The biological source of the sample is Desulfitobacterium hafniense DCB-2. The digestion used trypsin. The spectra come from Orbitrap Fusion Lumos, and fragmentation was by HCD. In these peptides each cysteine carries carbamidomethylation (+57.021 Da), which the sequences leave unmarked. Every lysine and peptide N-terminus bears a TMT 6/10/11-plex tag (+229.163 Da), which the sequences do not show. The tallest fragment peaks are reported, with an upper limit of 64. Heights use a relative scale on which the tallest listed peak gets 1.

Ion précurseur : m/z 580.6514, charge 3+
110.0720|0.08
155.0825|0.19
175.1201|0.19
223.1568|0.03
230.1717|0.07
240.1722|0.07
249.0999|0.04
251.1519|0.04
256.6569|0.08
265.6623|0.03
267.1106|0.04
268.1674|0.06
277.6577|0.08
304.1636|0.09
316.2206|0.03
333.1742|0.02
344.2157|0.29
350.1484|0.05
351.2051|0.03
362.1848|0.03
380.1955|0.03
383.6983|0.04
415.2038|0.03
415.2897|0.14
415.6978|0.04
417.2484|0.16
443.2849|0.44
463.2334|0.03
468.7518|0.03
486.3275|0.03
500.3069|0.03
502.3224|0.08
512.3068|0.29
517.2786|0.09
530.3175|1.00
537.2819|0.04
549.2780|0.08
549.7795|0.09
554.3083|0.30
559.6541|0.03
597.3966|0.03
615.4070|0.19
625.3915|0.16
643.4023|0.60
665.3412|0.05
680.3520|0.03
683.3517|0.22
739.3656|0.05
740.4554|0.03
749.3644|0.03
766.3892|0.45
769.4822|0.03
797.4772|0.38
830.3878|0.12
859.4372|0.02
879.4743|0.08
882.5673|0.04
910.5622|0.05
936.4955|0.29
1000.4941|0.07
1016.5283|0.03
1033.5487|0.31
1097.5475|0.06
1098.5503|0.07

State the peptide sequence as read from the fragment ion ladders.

Neutral precursor mass: 1738.932 Da, from m/z 580.6514 at charge 3+.

From the C-terminus, the y series, with water plus one proton (19.018) as its origin:
y1 175.1201: +156.1023 = R
y2 304.1636: +129.0435 = E
y3 417.2484: +113.0848 = L/I
y4 554.3083: +137.0599 = H
y5 683.3517: +129.0434 = E
y6 830.3878: +147.0361 = M(+15.99)
y8 1000.4941: +170.1063 = a gap consistent with A + V, or G + L/I
y9 1097.5475: +97.0534 = P
From: last y ion; to: whole peptide (MH+); difference: 642.39 = an unresolved gap

b ions in order from the N-terminus, measured from a proton (1.007):
b1 344.2157: +343.2084 = N with the terminal +229.16
b2 443.2849: +99.0692 = V
b3 530.3175: +87.0326 = S
b4 643.4023: +113.0848 = L/I
b5 740.4554: +97.0531 = P
b6 797.4772: +57.0218 = G
b7 910.5622: +113.0850 = L/I

Assigned peptide NVSLPGIM[Oxidation]EHLER, theoretical mass 1738.924 Da. The mass differences alone cannot distinguish L from I.

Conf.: 99%
Marked peaks: 530.3175 [b(3)] | 643.4023 [b(4)] | 766.3892 [y(6)-CH4SO] | 443.2849 [b(2)] | 797.4772 [b(6)] | 1033.5487 [y(9)-CH4SO] | 554.3083 [y(4)] | 512.3068 [b(3)-H2O] | 344.2157 [b(1)] | 936.4955 [y(8)-CH4SO] | 683.3517 [y(5)] | 155.0825 [internal PG] | 175.1201 [y(1)] | 615.4070 [a(4)] | 417.2484 [y(3)] | 625.3915 [b(4)-H2O] | 415.2897 [a(2)] | 830.3878 [y(6)] | 549.7795 [y(9)^2 13C] | 304.1636 [y(2)] | 517.2786 [y(9)-CH4SO^2] | 502.3224 [a(3)] | 110.0720 [imm H] | 879.4743 [y(7)-CH4SO] | 277.6577 [y(4)^2] | 549.2780 [y(9)^2] | 1098.5503 [y(9) 13C] | 1000.4941 [y(8)] | 230.1717 [tag ion] | 1097.5475 [y(9)] | 268.1674 [internal LPG] | 665.3412 [y(5)-H2O] | 910.5622 [b(7)] | 383.6983 [y(6)-CH4SO^2] | 251.1519 [internal HL] | 415.6978 [y(6)^2] | 882.5673 [a(7)] | 537.2819 [y(4)-NH3] | 267.1106 [internal EH] | 249.0999 [internal EH-H2O] | 415.2038 [internal PGIM[Oxidation]] | 316.2206 [a(1)] | 463.2334 [y(7)-H2O^2] | 380.1955 [internal EHL] | 362.1848 [internal EHL-H2O] | 740.4554 [b(5)] | 769.4822 [a(6)] | 223.1568 [internal HL-CO] | 333.1742 [y(5)-H2O^2]